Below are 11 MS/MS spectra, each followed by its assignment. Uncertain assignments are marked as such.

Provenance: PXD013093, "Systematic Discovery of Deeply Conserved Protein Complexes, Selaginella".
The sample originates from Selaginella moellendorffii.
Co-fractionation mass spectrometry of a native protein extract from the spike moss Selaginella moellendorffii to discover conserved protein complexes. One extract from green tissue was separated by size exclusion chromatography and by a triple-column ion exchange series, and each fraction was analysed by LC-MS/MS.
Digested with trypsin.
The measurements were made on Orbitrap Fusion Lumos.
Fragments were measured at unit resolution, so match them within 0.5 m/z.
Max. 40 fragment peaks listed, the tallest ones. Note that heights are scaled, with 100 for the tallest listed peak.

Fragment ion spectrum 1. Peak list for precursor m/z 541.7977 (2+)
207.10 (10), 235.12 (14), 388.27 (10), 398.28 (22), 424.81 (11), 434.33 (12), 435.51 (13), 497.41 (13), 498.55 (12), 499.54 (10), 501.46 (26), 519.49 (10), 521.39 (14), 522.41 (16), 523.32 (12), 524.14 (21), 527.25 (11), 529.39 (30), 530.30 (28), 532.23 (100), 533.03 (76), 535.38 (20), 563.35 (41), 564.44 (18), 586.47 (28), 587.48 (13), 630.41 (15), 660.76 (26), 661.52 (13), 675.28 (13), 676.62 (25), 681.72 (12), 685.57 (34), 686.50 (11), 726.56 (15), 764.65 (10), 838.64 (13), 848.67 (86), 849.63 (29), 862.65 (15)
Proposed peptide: SFYVSPALAK, probability 90%
Source protein: FAD-binding domain-containing protein (SELMODRAFT_450871, D8RHW0) | Organism: Selaginella moellendorffii
Fragment ions:
* 586.47 = y6
* 685.57 = y7
* 848.67 = y8
* 235.12 = b2
* 398.28 = b3
* 497.41 = b4
* 587.48 = y6 M+1
* 686.50 = y7 M+1
* 849.63 = y8 M+1

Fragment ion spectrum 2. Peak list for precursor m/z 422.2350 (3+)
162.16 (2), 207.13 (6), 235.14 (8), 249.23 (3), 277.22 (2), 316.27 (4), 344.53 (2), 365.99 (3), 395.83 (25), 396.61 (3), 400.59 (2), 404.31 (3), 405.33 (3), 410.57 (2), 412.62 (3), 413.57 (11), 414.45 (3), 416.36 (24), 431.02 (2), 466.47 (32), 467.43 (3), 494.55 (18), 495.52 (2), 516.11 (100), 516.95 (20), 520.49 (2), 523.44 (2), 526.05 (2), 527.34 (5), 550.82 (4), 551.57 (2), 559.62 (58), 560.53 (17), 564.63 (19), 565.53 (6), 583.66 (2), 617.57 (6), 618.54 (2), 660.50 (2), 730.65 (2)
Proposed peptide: FSVASIEDLRK, probability 90%
Fragment ions:
* 416.36 = y3
* 660.50 = y5
* 431.02 = y7^2
* 466.47 = y8^2
* 516.11 = y9^2
* 559.62 = y10^2
* 235.14 = b2
* 405.33 = b4
* 316.27 = b3-H2O
* 207.13 = a2

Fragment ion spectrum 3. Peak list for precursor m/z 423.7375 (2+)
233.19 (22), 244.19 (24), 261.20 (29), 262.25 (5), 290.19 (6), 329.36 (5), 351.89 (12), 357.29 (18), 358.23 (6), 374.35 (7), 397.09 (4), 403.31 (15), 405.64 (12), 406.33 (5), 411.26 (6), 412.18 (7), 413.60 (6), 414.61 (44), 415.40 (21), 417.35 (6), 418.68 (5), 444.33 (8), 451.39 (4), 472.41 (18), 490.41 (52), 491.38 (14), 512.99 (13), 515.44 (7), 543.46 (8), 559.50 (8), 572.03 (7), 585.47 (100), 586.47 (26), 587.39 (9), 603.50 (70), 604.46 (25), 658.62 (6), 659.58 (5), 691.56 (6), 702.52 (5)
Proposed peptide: SGVLSLDR, probability 85%
Fragment ions:
* 290.19 = y2
* 403.31 = y3
* 490.41 = y4
* 603.50 = y5
* 702.52 = y6
* 351.89 = y6^2
* 244.19 = b3
* 357.29 = b4
* 444.33 = b5
* 472.41 = y4-H2O
* 414.61 = precursor-H2O^2
* 358.23 = b4 M+1
* 491.38 = y4 M+1
* 604.46 = y5 M+1

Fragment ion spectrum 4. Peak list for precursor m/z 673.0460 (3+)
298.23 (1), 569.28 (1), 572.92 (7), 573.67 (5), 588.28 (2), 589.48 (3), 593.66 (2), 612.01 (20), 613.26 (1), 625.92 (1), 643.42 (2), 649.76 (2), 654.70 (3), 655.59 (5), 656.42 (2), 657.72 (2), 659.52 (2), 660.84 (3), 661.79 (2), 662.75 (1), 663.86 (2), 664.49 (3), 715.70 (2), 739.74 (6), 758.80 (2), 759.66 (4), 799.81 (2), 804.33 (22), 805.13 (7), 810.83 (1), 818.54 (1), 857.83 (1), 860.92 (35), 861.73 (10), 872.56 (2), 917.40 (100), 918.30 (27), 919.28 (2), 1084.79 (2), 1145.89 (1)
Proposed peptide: no confident match

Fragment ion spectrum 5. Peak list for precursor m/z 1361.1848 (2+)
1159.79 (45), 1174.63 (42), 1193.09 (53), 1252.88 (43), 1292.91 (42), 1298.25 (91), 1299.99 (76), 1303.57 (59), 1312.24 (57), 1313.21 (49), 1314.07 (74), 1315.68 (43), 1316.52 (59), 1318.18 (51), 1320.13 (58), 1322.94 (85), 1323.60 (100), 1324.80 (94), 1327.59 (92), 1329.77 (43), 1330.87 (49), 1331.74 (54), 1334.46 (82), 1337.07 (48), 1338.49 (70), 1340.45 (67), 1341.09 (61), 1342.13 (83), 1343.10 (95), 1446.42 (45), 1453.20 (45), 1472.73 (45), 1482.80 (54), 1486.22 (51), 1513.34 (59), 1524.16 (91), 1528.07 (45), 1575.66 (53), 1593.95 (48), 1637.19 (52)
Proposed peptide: NNVVANSSVSIIAAEEDVYVASVADGK, probability 40%
Fragment ions:
* 1252.88 = y12
* 1524.16 = y15
* 1637.19 = y16
* 1341.09 = b14

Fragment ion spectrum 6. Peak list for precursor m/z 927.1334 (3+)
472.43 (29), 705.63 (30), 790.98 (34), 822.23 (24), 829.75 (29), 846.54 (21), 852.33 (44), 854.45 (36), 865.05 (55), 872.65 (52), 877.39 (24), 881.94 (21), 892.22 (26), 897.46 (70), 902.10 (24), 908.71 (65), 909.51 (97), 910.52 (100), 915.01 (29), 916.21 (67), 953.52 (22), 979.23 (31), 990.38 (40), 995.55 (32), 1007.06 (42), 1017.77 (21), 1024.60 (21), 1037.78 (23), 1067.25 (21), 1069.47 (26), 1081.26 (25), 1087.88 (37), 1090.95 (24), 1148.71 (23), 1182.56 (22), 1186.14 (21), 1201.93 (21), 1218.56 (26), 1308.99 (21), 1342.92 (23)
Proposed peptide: no confident match

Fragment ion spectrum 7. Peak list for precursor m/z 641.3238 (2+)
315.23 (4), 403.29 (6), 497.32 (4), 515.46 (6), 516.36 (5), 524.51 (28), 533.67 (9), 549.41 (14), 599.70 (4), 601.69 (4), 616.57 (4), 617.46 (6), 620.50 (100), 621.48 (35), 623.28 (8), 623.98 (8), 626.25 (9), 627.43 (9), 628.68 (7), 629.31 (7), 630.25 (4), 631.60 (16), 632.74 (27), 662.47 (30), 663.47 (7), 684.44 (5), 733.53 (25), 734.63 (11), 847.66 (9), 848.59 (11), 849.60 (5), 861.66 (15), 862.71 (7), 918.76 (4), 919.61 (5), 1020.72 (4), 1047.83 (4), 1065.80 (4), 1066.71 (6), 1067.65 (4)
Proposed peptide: FSWQIPNFSR, probability 80%
Fragment ions:
* 620.50 = y5
* 733.53 = y6
* 861.66 = y7
* 524.51 = y8^2
* 549.41 = b4
* 662.47 = b5
* 1020.72 = b8
* 403.29 = b3-H2O
* 632.74 = precursor-H2O^2
* 621.48 = y5 M+1
* 663.47 = b5 M+1
* 734.63 = y6 M+1
* 862.71 = y7 M+1

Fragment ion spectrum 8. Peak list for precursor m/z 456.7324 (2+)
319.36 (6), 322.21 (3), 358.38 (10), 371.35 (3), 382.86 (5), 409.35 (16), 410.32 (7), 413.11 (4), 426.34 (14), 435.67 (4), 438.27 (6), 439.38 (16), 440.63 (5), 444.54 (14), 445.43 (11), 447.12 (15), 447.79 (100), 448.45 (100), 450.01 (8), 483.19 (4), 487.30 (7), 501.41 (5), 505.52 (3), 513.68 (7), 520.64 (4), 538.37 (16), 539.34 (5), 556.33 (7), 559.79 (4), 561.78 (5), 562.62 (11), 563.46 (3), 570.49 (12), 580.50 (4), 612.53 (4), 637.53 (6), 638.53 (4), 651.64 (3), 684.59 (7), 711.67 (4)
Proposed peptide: QFVESFR, probability 60%
Fragment ions:
* 322.21 = y2
* 409.35 = y3
* 538.37 = y4
* 637.53 = y5
* 358.38 = b3-NH3
* 487.30 = b4-NH3
* 447.79 = precursor-H2O^2
* 539.34 = y4 M+1

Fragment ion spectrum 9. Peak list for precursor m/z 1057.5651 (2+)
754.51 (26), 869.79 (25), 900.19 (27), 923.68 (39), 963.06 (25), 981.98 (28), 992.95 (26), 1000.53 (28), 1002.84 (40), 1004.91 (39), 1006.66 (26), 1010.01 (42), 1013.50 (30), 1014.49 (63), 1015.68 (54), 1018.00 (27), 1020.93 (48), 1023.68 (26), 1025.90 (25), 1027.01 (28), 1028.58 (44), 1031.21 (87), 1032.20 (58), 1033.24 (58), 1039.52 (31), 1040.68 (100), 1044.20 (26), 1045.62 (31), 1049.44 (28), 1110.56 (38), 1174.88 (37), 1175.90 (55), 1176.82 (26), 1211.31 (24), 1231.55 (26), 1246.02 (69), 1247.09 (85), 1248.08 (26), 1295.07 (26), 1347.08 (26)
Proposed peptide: QVANATNAVAGDGTTLATVLAR, probability 50%
Fragment ions:
* 1002.84 = y10
* 1174.88 = y12
* 1246.02 = y13
* 869.79 = b9
* 923.68 = b10-NH3

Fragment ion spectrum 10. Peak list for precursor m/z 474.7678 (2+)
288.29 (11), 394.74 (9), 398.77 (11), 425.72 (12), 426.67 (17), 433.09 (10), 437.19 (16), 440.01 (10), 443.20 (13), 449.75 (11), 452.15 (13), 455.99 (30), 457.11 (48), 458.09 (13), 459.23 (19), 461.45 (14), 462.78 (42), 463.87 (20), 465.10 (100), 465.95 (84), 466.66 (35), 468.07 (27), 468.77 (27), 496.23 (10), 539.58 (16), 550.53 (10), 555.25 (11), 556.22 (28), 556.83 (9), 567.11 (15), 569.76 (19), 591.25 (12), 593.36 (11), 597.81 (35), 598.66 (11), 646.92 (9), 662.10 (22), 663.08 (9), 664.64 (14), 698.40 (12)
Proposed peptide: unidentified

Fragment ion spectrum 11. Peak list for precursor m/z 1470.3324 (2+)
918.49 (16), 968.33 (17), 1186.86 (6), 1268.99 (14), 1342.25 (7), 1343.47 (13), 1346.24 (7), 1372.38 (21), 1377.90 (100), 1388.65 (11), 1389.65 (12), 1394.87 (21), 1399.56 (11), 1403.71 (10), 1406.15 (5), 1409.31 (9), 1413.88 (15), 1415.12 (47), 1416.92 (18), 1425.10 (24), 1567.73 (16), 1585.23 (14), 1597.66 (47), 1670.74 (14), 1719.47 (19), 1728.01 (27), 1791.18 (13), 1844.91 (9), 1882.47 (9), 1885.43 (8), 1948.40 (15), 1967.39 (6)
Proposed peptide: no peptide assigned